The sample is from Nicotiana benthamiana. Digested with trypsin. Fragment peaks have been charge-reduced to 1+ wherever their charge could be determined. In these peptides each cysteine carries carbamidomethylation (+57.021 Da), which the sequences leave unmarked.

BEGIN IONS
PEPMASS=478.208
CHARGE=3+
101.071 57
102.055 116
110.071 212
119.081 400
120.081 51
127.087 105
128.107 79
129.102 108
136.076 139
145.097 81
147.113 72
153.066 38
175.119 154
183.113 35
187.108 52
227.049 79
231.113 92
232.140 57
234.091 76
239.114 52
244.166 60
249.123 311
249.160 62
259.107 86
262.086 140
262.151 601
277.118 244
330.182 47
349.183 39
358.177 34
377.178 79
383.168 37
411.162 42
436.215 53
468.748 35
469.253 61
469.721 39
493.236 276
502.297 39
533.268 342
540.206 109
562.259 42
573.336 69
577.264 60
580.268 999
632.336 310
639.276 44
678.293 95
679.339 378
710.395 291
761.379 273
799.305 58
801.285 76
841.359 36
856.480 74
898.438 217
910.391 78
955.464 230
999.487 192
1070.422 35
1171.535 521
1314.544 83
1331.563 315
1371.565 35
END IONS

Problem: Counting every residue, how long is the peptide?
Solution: Residue count: 13.

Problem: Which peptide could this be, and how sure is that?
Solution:
#1 TCGDTHEVGVDSR 99%

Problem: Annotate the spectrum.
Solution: y1 175.12 | y2 262.15 | y3 377.18 | y5 533.27 | y6 632.34 | y7 761.38 | y8 898.44 | y9 999.49 | y11 1171.54 | y12 1331.56 | b2 262.09 | b7 801.29 | y11-H2O++ 577.26 | y12-NH3 1314.54 | a2 234.09 | internal GDTH 411.16 | imm E 102.06 | imm H 110.07

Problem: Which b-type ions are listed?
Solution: b2 and b7.

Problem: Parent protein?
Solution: Sister chromatid cohesion protein PDS5 homolog B isoform X1 (LOC104231552, A0A1U7WZM7, Nicotiana sylvestris), residues 1298 to 1310 (shared; other genes: 1).

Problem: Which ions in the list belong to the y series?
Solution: y1, y2, y3, y5, y6, y7, y8, y9, y11 and y12.

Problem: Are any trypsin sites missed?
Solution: No site was missed.